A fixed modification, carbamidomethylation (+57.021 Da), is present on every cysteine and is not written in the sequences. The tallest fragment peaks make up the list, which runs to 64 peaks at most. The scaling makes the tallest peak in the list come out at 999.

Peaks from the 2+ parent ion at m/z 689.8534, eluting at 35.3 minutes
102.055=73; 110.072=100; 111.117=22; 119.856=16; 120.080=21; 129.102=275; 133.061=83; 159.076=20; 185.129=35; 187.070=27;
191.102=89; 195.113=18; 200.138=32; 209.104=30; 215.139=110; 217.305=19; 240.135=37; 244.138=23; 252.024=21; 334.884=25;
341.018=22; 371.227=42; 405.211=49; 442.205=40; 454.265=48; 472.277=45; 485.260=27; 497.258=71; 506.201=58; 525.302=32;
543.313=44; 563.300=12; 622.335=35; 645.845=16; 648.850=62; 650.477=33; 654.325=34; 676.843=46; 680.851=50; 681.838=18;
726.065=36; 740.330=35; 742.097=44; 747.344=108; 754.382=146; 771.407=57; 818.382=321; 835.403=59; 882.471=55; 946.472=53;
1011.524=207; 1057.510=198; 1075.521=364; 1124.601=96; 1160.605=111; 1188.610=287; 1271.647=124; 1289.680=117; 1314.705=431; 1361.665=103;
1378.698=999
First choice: SRM(+15.99)DQLAKELTA
Match confidence: very high
Alternatives: none in contention
Modifications: oxidation on M3
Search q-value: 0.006
Peak annotations: y2 191.10; b2 244.14; b4 506.20; b6 747.34; b7 818.38; b8 946.47; b9 1075.52; b10 1188.61; y5-H2O 543.31; b4-CH4SO 442.21; b7-CH4SO 754.38; b9-CH4SO 1011.52; b9-H2O 1057.51; b10-CH4SO 1124.60; b11-H2O 1271.65; a10 1160.61; parent-H2O(2+) 680.85; parent 1378.70; internal KEL 371.23; internal KELT 472.28; imm E 102.06

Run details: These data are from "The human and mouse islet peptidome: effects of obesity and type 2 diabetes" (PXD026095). Species listed for the study: Homo sapiens and Mus musculus. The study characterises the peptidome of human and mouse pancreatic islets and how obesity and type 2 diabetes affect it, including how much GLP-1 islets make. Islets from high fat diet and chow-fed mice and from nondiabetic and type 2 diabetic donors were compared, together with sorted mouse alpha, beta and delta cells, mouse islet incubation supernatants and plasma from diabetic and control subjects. Digestion protocol: none (no protease). Spectra from Q Exactive.